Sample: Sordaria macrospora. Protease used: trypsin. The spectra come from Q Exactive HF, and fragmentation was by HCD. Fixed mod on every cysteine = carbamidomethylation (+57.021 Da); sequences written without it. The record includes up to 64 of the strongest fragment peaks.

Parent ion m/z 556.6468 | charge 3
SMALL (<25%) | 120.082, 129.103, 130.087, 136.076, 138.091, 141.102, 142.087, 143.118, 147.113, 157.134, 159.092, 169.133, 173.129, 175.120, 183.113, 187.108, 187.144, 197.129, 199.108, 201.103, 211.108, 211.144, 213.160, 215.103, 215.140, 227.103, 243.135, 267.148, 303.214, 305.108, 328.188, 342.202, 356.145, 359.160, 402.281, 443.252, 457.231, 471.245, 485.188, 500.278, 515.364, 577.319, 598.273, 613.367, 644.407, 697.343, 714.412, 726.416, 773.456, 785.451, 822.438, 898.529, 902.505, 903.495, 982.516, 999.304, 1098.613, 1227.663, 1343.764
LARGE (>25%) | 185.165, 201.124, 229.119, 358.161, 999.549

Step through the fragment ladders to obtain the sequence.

The uncharged mass of the precursor at m/z 556.6468 (3+) is 1666.919 Da.

y-ion ladder, read starting at the C-terminus, from H2O plus a proton (19.018):
y1 175.120: +156.102 = R
y2 303.214: +128.094 = K
y3 402.281: +99.067 = V
y4 515.364: +113.083 = L/I
y5 644.407: +129.043 = E
y6 773.456: +129.049 = E
y7 902.505: +129.049 = E
y8 999.549: +97.044 = P
y9 1098.613: +99.064 = V
y10 1227.663: +129.050 = E
The last y ion falls 440.26 short of MH+, which corresponds to an unresolved gap

b series, N-terminal residue first, counted from a proton (1.007):
b2 213.160: +212.153 = tentatively L/I + V, order unknown
b3 328.188: +115.028 = D

Between the cleavages of b 328.188 and y 1227.663, by the precursor mass: 113.08 = L/I

Sequence with mass gaps: {212.153}DLEVPEEELVKR. L is written for L/I.

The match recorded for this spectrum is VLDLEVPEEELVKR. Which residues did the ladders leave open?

212.153: VL, 212.152 by calculation
The whole peptide comes to 1666.914 Da, against 1666.919 measured.

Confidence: very high
Matched peaks:
ion	m/z
int. VP-CO	169.133
y1	175.120
a2	185.165
int. VP	197.129
int. PE-CO	199.108
int. LD-CO	201.124
b2	213.160
int. LE-CO	215.140
int. PE	227.103
int. LD	229.119
int. LE	243.135
y2	303.214
b3	328.188
int. LDL	342.202
int. PEE	356.145
int. DLE	358.161
y3	402.281
int. DLEV	457.231
int. LDLE	471.245
int. PEEE	485.188
y8 2+	500.278
y4	515.364
int. PEEEL	598.273
y5	644.407
int. PEEELV	697.343
y6	773.456
y7	902.505
y8-NH3	982.516
y8	999.549
y9	1098.613
y10	1227.663